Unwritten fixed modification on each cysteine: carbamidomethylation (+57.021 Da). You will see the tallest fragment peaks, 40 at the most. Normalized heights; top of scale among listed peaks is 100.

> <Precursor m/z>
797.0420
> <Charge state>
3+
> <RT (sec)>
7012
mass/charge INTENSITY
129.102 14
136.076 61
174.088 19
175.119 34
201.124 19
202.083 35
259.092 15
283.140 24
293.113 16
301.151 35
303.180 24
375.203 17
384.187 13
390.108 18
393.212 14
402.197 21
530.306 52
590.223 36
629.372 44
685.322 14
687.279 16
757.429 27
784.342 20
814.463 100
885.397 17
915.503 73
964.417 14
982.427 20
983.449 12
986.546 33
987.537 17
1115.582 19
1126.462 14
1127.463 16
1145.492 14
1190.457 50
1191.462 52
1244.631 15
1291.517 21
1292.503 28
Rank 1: LSNCDPPPTYEEATGQVNLQR
Conf.: firm, 99%
Also possible: none close
Formula: C100H157N29O37S
Intensity explained: 68%
Organism: Homo sapiens
Neutral mass: 2388.104 Da
Order taken from the database: L1-S2, N3-D5, P8-T9, N18-L19
Fragment matches:
ion	m/z
imm Y	136.076
internal SN-CO	174.088
y1	175.119
b2	201.124
internal SN	202.083
internal EE	259.092
internal YE	293.113
y2	303.180
internal NCD	390.108
internal PPPT	393.212
y4	530.306
b5	590.223
y5	629.372
internal PPPTYE	685.322
b6	687.279
y6	757.429
b7	784.342
y7	814.463
y8	915.503
b9-H2O	964.417
b9	982.427
y9	986.546
y10	1115.582
b10	1145.492
y11	1244.631

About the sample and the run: Source species: Homo sapiens. Digestion protease: trypsin. Fragmented using HCD.